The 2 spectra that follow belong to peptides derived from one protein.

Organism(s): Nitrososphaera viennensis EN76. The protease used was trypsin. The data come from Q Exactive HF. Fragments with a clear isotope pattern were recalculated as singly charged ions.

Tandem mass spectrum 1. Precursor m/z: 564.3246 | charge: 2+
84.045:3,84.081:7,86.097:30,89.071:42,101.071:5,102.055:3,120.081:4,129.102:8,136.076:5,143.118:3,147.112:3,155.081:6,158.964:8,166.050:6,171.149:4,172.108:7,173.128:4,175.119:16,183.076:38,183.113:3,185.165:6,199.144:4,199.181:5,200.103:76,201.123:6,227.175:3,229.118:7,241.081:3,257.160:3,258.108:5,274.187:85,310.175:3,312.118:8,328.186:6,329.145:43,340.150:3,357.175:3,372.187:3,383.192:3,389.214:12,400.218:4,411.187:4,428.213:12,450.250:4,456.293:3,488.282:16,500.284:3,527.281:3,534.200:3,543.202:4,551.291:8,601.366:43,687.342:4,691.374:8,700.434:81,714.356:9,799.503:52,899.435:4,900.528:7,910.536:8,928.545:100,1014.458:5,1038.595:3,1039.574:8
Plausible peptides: {"AQEVVLVDVR": "almost certain"}
Peak identities: 175.119 = y(1), 274.187 = y(2), 389.214 = y(3), 488.282 = y(4), 601.366 = y(5), 700.434 = y(6), 799.503 = y(7), 928.545 = y(8), 200.103 = b(2), 329.145 = b(3), 428.213 = b(4), 527.281 = b(5), 257.160 = y(2)-NH3, 372.187 = y(3)-NH3, 910.536 = y(8)-H2O, 1038.595 = y(9)-H2O, 1039.574 = y(9)-NH3, 183.076 = b(2)-NH3, 312.118 = b(3)-NH3, 411.187 = b(4)-NH3, 172.108 = a(2), 400.218 = a(4), 171.149 = int VV-CO, 199.144 = int VV, 201.123 = int EV-CO, 229.118 = int EV, 258.108 = int QE, 310.175 = int EVV-H2O, 328.186 = int EVV, 357.175 = int QEV, 84.045 = Imm-E-H2O, 86.097 = Imm-L/I, 101.071 = Imm-Q, 102.055 = Imm-E

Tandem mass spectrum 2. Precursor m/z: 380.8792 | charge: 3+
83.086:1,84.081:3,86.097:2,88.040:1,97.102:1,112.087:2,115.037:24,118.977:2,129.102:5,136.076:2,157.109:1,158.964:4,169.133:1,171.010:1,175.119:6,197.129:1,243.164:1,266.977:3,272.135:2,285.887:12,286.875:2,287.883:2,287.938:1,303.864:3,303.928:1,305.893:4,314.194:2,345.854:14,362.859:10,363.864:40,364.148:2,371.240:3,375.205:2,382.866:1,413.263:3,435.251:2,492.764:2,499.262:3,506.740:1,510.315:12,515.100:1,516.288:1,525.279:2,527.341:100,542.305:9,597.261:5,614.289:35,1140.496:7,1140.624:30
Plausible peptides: {"RDINDPVRR": "almost certain"}
Peak identities: 175.119 = y(1), 527.341 = y(4), 435.251 = y(7) 2+, 492.764 = y(8) 2+, 272.135 = b(2), 499.262 = b(4), 614.289 = b(5), 157.109 = y(1)-H2O, 314.194 = y(2)-NH3, 413.263 = y(3)-NH3, 510.315 = y(4)-NH3, 597.261 = b(5)-NH3, 375.205 = precursor-NH3 3+, 1140.624 = precursor, 169.133 = int PV-CO, 197.129 = int PV, 86.097 = Imm-L/I, 88.040 = Imm-D, 112.087 = Imm-R-NH3

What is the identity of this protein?
Sulfurtransferase (NVIE_000340, A0A060HM05).

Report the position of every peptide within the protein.
RDINDPVRR (76-84), AQEVVLVDVR (185-194).

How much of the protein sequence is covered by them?
19 of 306 residues; coverage 6%.